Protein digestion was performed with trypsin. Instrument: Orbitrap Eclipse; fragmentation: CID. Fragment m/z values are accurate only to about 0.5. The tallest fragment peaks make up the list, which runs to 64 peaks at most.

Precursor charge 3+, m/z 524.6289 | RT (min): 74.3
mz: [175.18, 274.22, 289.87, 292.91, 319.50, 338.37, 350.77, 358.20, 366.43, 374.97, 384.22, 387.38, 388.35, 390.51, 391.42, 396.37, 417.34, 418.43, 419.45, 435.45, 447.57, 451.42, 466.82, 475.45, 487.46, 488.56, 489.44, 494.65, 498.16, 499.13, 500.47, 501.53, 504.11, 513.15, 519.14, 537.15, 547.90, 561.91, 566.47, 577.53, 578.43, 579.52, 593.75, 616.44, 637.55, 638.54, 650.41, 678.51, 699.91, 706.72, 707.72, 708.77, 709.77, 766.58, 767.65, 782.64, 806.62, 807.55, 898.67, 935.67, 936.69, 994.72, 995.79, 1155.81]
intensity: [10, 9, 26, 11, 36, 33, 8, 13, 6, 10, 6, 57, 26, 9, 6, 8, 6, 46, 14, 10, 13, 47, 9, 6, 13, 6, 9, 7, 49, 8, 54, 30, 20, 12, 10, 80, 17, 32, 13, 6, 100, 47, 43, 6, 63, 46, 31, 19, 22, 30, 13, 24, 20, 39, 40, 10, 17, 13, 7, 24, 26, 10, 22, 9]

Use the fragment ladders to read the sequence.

The precursor, m/z 524.6289 with charge state 3+, has neutral mass 1570.865 Da.

y ladder (C-terminus first), start = water + proton (19.018):
y1 175.18: +156.16 = R
y2 274.22: +99.04 = V
y3 387.38: +113.16 = L/I
y4 500.47: +113.09 = L/I
y5 637.55: +137.08 = H
y6 766.58: +129.03 = E
y8 994.72: +228.14 = a gap consistent with D + L/I, or E + V, or M + P, or N + N
Mass difference, last y ion to MH+: 577.15 = a gap consistent with C(+57.02) + L/I, or S + W, after taking off the terminal +304.21

b series from the N-terminal end, starting value H+ (1.007):
b1 418.43: +417.42 = L/I with the terminal +304.21
b2 578.43: +160.00 = C(+57.02)
b4 806.62: +228.19 = a gap consistent with D + L/I, or E + V, or M + P, or N + N
b5 935.67: +129.05 = E

These singly charged ions give only part of the sequence: [TMTpro]-LC[Carbamidomethyl](228.19 Da)EHLLVR. L is written for L/I.

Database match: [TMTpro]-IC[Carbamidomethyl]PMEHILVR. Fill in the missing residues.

228.19 Da is PM, whose residues add up to 228.093.
Whole peptide: calculated 1570.865 Da, measured 1570.865.

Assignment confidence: 99%
Annotated peaks: y(1) 175.18; y(2) 274.22; b(2)^2 289.87; y(5)^2 319.50; y(6)-H2O^2 374.97; y(6)^2 384.22; y(3) 387.38; a(1) 390.51; b(1) 418.43; b(1) M+1 419.45; y(8)^2 498.16; y(4) 500.47; b(6)^2 537.15; b(2) 578.43; b(2) M+1 579.52; b(7)^2 593.75; y(5) 637.55; y(6) 766.58; b(4) 806.62; b(5) 935.67; y(8) 994.72